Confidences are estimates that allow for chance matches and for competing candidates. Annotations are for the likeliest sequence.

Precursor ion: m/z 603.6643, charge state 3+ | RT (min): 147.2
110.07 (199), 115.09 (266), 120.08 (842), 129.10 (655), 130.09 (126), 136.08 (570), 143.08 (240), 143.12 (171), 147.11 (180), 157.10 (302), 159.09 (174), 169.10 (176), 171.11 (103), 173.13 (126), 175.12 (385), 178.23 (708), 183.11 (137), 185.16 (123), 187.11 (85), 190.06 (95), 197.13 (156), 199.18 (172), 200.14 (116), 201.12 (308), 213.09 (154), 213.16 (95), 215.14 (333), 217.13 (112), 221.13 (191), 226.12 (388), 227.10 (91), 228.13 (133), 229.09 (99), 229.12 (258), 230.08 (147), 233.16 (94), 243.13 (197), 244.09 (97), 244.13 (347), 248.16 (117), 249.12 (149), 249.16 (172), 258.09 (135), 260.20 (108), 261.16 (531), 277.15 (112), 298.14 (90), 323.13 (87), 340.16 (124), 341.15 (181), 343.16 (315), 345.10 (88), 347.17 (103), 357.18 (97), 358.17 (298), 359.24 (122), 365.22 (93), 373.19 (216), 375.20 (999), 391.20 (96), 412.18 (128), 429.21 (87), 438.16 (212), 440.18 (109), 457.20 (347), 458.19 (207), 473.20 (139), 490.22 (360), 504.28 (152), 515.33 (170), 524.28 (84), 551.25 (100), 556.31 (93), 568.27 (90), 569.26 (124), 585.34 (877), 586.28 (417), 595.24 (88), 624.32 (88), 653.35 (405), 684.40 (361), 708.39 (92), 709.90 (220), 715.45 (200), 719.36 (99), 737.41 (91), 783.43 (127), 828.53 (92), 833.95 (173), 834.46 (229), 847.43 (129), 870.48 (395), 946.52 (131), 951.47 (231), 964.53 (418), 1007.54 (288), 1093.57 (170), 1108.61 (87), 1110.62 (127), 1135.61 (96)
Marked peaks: 110.07 (imm(H)); 115.09 (a1+); 120.08 (imm(F)); 143.08 (b1+); 159.09 (imm(W)); 175.12 (y1+); 226.12 (b2-H2O+); 244.13 (b2+); 359.24 (y3+); 373.19 (b3-H2O+); 391.20 (b3+); 504.28 (b4+); 585.34 (y5+); 653.35 (y11++); 684.40 (y6+); 709.90 (y12++); 783.43 (y13++); 833.95 (y14++); 834.46 (y14++ isotope); 870.48 (y7+); 1007.54 (y8+); 1135.61 (y9+)
Assignment: [+43.0058]-VTFLGLQHWVPELAR
Certainty: strong, 90%
Other possibilities: -
Modified residues: carbamylation on the N-terminus
Explained intensity: 31%
Bonds covered: 11 of 14
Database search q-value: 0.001
Protein match: Lactadherin (MFGE8, Q08431)
Neutral mass: 1807.971 Da
Order taken from the database: G5-L6, P11-E12, L13-A14

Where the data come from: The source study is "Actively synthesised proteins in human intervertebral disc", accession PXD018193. This sample is of Homo sapiens origin. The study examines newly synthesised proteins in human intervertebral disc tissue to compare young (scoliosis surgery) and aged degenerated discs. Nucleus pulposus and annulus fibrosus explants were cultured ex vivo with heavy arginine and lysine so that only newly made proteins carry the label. Sample conditions: material: annulus fibrosus; treatment: ex vivo explant culture with heavy arginine and lysine in hypoxia (1% oxygen); time: 7 days; medium: arginine- and lysine-free alpha-MEM with 10% dialysed FBS, Arg6 and Lys4. For digestion, trypsin was used. Fragment spectra were generated by HCD and measured on Orbitrap Fusion Lumos.